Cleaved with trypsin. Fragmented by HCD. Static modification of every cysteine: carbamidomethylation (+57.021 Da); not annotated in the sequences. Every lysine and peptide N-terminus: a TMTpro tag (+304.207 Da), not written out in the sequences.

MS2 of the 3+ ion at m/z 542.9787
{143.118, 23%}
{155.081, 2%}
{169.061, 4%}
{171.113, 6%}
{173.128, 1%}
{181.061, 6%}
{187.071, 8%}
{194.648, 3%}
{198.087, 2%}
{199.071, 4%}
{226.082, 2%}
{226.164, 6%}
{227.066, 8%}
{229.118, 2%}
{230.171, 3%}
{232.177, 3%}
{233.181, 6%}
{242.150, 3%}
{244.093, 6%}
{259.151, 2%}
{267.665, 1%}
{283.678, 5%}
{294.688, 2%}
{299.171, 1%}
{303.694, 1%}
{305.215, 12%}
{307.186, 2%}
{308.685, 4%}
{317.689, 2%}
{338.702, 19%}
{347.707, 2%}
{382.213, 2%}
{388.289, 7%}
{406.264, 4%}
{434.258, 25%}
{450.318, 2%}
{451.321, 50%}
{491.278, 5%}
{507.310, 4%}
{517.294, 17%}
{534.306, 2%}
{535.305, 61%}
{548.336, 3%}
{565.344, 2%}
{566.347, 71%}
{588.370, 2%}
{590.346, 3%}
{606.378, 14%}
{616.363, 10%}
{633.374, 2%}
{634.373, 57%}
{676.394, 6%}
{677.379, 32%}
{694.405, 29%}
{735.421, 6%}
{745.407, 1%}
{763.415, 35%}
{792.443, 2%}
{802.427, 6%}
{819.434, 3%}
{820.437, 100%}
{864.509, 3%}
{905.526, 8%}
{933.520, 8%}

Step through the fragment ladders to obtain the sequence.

The precursor sits at m/z 542.9787 with charge 3+, so the neutral mass is 1625.914 Da.

The y ions, taken from the C-terminus, build up from water plus a proton (19.018):
y1 451.321: +432.303 = K(+304.21)
y2 566.347: +115.026 = D
y3 694.405: +128.058 = Q
y5 864.509: +170.104 = possibly A + V, or G + L/I (order not shown)
From the end of the y ladder to the whole peptide (MH+): 762.41 = a gap, left open

The b ions, taken from the N-terminus, build up from a proton (1.007):
b1 434.258: +433.251 = E with the terminal +304.21
b2 535.305: +101.047 = T
b3 634.373: +99.068 = V
b4 763.415: +129.042 = E
b5 820.437: +57.022 = G
b6 933.520: +113.083 = L/I
Remainder from the last b ion to MH+ minus water: 675.39 = a gap, left open

The matched peptide reads ETVEGLQDK and has a calculated mass of 1625.912 Da. Telling L from I takes more than these masses.

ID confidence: 99%
Assignments: y(1) +K = 451.321 | y(1)++ = 226.164 | y(2) +D = 566.347 | y(2)++ = 283.678 | y(3) +Q = 694.405 | y(3)++ = 347.707 | y(5) +GL = 864.509 | b(1) +E = 434.258 | b(2) +T = 535.305 | b(3) +V = 634.373 | b(4) +E = 763.415 | b(5) +G = 820.437 | b(6) +L = 933.520 | y(2)-H2O = 548.336 | y(3)-H2O = 676.394 | y(3)-NH3 = 677.379 | y(3)-H2O++ = 338.702 | b(2)-H2O = 517.294 | b(3)-H2O = 616.363 | b(4)-H2O = 745.407 | b(5)-H2O = 802.427 | a(1) = 406.264 | a(2) = 507.310 | a(3) = 606.378 | a(4) = 735.421 | a(5) = 792.443 | a(6) = 905.526 | internal GL-CO = 143.118 | internal EG-H2O = 169.061 | internal GL = 171.113 | internal EG = 187.071 | internal VE = 229.118 | internal LQ = 242.150 | internal QD = 244.093 | internal GLQ = 299.171 | intact tag = 305.215